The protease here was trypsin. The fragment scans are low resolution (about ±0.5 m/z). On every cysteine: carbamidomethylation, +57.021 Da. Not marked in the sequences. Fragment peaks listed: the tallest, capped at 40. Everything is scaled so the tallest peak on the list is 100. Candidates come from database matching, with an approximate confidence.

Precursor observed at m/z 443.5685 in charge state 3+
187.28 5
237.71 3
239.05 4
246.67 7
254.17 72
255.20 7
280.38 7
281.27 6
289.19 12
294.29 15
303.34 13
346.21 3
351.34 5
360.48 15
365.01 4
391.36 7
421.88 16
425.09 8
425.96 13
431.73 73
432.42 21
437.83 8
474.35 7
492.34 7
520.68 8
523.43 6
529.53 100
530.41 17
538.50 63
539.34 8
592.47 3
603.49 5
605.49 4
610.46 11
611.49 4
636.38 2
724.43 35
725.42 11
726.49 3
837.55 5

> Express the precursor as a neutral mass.
M = (m/z − 1.00728) × 3 = 1327.684 Da.

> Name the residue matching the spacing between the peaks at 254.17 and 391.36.
With a residue mass of 137.06, histidine (H) matches the gap of 137.19.

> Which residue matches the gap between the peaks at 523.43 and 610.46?
Gap of 87.03 observed, consistent with residue mass 87.03 for serine (S).

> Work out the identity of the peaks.
- y5, 523.43
- y6, 610.46
- y7, 724.43
- y8, 837.55
- y10 2+, 538.50
- b2, 254.17
- b3, 391.36
- b4, 492.34
- b4 2+, 246.67
- b5, 605.49
- b6 2+, 360.48
- y10-H2O 2+, 529.53
- b4-H2O, 474.35
- b5-H2O 2+, 294.29
- b5 2+ or b8 3+, 303.34
- precursor-H2O 3+, 437.83
- y6 13C, 611.49
- y7 13C, 725.42

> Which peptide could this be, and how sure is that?
- RPHTLNSTSTSK (prob. 99%)

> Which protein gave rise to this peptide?
Histone-lysine N-methyltransferase 2C (KMT2C, Q8NEZ4), residues 4725 to 4736.

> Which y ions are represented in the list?
y5, y6, y7, y8 and y10.

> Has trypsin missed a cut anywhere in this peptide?
Zero.

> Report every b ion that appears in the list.
b2, b3, b4, b5 and b6.